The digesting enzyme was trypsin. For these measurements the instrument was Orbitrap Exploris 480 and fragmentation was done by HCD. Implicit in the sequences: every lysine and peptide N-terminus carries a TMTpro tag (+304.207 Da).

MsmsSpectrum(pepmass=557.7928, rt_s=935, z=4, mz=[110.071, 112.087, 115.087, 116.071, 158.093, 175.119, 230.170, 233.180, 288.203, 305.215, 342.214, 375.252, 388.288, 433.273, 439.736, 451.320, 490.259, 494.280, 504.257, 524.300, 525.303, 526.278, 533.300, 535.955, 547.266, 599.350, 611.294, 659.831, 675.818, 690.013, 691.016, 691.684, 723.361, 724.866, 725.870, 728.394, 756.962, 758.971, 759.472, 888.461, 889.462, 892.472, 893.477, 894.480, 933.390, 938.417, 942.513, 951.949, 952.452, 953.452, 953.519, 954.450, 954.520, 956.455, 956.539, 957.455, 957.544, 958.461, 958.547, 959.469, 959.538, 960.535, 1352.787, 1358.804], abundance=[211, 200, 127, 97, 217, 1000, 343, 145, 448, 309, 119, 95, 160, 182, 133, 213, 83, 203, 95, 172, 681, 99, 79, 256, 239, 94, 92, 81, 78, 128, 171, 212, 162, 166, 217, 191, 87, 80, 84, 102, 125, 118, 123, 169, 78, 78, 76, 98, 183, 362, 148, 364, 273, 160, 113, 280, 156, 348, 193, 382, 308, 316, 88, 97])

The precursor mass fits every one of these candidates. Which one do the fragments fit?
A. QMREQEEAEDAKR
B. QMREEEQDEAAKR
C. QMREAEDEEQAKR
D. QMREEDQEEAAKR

D

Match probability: 0.99
Matched peaks:
112.087	immonium R-17
158.093	y1-17
175.119	y1
305.215	whole tag
375.252	y4^2
433.273	b1
547.266	b6^2
611.294	b7^2
675.818	b8^2